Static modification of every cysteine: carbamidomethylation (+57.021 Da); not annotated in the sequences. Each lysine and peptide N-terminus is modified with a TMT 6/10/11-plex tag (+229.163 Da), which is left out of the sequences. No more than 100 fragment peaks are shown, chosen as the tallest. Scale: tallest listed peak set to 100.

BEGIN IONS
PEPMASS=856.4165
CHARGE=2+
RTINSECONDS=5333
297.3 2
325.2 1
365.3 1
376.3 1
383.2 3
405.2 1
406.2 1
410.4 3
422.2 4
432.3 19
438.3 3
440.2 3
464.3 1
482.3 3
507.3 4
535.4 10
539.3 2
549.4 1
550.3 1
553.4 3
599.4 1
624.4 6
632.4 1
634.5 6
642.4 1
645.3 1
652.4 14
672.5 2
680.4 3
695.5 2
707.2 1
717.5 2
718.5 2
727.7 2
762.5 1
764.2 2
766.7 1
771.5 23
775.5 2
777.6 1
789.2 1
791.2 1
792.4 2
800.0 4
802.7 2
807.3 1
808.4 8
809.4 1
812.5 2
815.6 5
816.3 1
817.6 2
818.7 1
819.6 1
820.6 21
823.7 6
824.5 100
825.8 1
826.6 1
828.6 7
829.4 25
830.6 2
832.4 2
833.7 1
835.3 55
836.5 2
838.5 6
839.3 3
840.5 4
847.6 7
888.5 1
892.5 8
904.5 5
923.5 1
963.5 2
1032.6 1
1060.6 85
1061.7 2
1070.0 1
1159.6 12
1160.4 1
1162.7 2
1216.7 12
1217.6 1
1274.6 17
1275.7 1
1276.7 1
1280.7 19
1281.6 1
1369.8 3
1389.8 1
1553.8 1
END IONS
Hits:
1. SDPLM(+15.99)DTLSSMNR (probable)
PTMs: oxidation on M5
Molecular formula: C66[13C]4H119N18[15N]O26S2
Precursor error: +3.8 ppm
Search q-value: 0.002
Protein's organism: Homo sapiens
Peak assignments: 432.3 is b2+, 507.3 is y4+, 624.4 is b4-H2O+, 771.5 is b5-H2O+, 808.4 is y7+, 809.4 is y7+ isotope, 847.6 is parent-H2O++, 904.5 is b6+, 1274.6 is b10-H2O+, 1275.7 is b10-H2O+ isotope, 1280.7 is y11+, 1281.6 is y11+ isotope

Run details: The sample derives from Homo sapiens. Sample conditions: run type: fraction series; strain: Jurkat; material: cells; health: T-cell acute lymphoblastic leukemia cell line; time: 4 hours; tmt channels: vehicle (DMSO) x3, ALV1 1 µM, ALV2 1 µM; fraction: 22. Proteolytic enzyme: trypsin. Measured on Orbitrap Fusion Lumos (CID). Fragments were measured at unit resolution, so match them within 0.5 m/z.